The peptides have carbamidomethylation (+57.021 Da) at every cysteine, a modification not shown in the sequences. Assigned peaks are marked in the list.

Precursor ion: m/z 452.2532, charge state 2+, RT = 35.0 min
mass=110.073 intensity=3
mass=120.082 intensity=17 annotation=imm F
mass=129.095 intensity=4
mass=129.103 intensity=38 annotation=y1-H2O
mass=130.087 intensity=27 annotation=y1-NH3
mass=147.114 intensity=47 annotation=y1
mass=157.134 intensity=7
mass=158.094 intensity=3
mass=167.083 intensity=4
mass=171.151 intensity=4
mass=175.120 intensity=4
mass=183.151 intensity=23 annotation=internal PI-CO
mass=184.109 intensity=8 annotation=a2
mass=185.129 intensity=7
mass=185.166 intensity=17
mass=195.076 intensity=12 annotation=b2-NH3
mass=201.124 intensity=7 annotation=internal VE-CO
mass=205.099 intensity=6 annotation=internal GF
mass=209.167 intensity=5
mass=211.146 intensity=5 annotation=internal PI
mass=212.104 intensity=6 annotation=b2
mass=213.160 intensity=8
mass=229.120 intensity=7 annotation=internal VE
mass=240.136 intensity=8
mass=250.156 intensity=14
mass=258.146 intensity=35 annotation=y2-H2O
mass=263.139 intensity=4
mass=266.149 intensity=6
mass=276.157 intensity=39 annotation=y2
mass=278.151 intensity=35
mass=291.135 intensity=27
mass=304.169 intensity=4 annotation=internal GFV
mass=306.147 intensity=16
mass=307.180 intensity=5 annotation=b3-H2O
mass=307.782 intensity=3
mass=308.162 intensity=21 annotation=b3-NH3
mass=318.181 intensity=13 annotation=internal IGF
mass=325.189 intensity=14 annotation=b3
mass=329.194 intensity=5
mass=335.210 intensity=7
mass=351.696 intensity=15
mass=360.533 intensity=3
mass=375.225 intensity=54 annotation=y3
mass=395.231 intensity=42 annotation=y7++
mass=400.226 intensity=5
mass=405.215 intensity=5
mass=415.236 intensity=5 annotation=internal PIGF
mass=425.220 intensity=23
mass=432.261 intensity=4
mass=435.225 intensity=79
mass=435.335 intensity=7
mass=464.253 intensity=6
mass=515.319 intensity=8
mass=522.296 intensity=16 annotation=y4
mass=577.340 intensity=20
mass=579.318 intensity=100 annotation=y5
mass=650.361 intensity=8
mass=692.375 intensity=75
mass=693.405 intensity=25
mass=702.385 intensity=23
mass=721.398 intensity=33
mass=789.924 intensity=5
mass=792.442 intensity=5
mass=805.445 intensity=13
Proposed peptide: NPIGFVEK, 99%
Modified residues: none | Formula: C42H66N10O12 | Error: +6.3 ppm | Bond coverage: 7 of 7 | Source protein: ZZ-type zinc finger-containing protein 3 (ZZZ3, Q8IYH5) | Residues: 537-544 | Order taken from the database: none

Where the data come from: Species sampled: Homo sapiens. Digestion enzyme: trypsin. Fragmentation was carried out by HCD.